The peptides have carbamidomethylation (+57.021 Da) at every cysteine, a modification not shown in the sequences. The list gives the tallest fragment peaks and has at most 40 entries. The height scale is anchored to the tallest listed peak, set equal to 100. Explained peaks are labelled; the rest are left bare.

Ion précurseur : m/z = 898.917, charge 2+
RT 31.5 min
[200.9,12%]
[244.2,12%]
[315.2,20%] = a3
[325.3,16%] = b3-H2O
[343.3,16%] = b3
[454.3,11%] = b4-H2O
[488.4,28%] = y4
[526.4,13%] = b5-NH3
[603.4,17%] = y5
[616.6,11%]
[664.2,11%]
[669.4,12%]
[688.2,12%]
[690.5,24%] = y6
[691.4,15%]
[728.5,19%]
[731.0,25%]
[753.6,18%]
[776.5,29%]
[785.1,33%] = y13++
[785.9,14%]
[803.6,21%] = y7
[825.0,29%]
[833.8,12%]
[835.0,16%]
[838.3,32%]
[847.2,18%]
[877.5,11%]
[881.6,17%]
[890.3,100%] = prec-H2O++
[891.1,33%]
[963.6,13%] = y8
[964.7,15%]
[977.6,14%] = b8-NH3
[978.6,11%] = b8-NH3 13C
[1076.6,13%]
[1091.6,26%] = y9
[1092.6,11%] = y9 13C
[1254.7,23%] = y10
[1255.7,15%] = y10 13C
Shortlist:
1) EVNEAYQCLSDGQKR 99%
Calculated mass: 1795.8159 Da; Matched intensity: 52%; Protein: Chaperone protein DnaJ (dnaJ, A9W6R8); Protein's organism: Methylorubrum extorquens; Observed mass: 1795.819 Da

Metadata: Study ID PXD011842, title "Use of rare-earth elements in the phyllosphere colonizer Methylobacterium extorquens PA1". The sample under study is from Methylorubrum extorquens PA1. The sample: strain: PA1; material: bacterial cells. Digestion was done with trypsin. Data were collected with HCD fragmentation on Orbitrap Fusion. The fragment scans are low resolution (about ±0.5 m/z).